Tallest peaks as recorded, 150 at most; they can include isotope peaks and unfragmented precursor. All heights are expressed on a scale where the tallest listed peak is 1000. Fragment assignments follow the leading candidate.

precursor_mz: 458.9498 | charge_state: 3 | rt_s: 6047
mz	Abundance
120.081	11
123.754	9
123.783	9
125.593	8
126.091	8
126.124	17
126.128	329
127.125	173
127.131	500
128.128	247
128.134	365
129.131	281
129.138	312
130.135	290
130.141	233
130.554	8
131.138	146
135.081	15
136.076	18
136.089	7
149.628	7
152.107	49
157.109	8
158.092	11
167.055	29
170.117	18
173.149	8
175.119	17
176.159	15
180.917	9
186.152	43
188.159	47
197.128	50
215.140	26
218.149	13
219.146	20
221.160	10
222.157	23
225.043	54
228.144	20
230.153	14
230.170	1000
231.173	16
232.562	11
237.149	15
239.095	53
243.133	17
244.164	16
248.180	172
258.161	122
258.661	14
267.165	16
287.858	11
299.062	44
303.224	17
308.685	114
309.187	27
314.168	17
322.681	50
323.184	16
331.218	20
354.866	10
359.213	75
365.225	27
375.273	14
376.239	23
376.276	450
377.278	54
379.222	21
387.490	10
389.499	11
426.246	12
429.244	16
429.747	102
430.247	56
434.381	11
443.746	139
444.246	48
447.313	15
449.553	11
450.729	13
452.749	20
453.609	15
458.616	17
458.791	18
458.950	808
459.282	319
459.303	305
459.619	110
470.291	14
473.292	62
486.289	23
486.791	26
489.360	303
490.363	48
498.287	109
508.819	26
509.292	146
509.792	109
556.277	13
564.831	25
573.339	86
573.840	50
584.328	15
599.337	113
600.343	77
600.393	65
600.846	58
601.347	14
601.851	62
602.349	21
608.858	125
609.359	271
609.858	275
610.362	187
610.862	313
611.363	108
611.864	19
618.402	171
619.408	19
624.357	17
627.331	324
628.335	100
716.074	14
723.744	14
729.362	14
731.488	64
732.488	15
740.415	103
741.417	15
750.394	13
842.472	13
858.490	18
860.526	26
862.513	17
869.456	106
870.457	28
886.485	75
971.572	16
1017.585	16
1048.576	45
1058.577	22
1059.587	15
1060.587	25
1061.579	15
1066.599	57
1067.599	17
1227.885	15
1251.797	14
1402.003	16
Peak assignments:
376.28 y1 +K[+229.1629]
489.36 y2 +I
618.40 y3 +E
731.49 y4 +L
860.53 y5 +E
508.82 y6++ +R
359.21 b1 +[+229.1629]-E
258.16 b2++ +R
322.68 b3++ +E
379.22 b4++ +L
886.49 b5 +E
443.75 b5++
600.39 y3-H2O
498.29 b2-NH3
627.33 b3-NH3
314.17 b3-NH3++
740.42 b4-NH3
869.46 b5-NH3
331.22 a1
858.49 a5
458.95 parent+++
230.17 whole tag
126.12 reporter ion
126.13 reporter ion
127.13 reporter ion
127.13 reporter ion
128.13 reporter ion
128.13 reporter ion
129.13 reporter ion
129.14 reporter ion
130.14 reporter ion
130.14 reporter ion
131.14 reporter ion
231.17 whole tag iso1
258.66 b2++ iso1
323.18 b3++ iso1
377.28 y1 iso1
444.25 b5++ iso1
459.28 parent+++ iso1
459.62 parent+++ iso2
490.36 y2 iso1
619.41 y3 iso1
628.34 b3-NH3 iso1
732.49 y4 iso1
741.42 b4-NH3 iso1
870.46 b5-NH3 iso1
Proposed peptide: [+229.1629]-ERELEIK[+229.1629]
How sure: 95%
Not ruled out: [+229.1629]-ERELELK[+229.1629] [5%]
These differ only by I and L, which have the same mass.
Modified residues: a TMT 6/10/11-plex tag on the N-terminus and a TMT 6/10/11-plex tag on K7 | Calculated mass: 1373.8284 Da | Share of listed intensity explained: 64% | Observed mass: 1373.828 Da | Stretches of unproven order: none

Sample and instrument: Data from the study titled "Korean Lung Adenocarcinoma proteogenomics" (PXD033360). Organism(s): Homo sapiens. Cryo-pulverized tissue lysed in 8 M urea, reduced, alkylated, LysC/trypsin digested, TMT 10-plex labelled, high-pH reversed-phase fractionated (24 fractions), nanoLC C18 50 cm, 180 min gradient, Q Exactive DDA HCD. Sample details: material: lung tissue; clinical group: never-smoker lung adenocarcinoma without EGFR or ALK alteration; extract: tryptic peptides, high-pH reversed-phase fraction, global proteome; fraction: 4. Protein cleavage by trypsin. How were the spectra acquired? On Q Exactive, using HCD.